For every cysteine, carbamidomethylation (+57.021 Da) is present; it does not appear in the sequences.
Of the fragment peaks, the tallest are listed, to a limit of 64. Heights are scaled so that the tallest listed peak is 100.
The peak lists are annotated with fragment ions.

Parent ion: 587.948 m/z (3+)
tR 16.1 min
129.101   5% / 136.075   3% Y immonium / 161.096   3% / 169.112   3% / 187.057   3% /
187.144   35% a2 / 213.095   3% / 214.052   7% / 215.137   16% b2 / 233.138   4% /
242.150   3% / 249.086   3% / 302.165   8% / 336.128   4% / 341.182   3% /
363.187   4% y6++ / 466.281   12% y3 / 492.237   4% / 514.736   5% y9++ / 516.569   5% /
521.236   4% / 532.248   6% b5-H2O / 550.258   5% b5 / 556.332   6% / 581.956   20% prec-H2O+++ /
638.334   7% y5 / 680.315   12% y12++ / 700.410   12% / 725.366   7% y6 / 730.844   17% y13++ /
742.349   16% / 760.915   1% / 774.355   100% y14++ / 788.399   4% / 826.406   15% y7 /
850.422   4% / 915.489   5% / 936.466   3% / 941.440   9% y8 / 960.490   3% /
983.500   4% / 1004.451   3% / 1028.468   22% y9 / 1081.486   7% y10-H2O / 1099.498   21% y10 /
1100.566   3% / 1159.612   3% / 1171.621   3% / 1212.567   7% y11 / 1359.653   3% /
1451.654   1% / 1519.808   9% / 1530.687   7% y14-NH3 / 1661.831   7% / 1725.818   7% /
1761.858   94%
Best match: TLSTM(ox)IASDTSGDYRK, 0.99
Modifications: oxidation on M5
Theoretical neutral mass: 1760.8251 Da
Share of listed intensity explained: 58%
Cleavages seen: 11 of 15
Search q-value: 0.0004
Precursor neutral mass: 1760.822 Da
Stretches of unproven order: T1-L2, G12-D13, Y14-K16

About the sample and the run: The protease used was trypsin. Acquisition was done on TripleTOF 5600.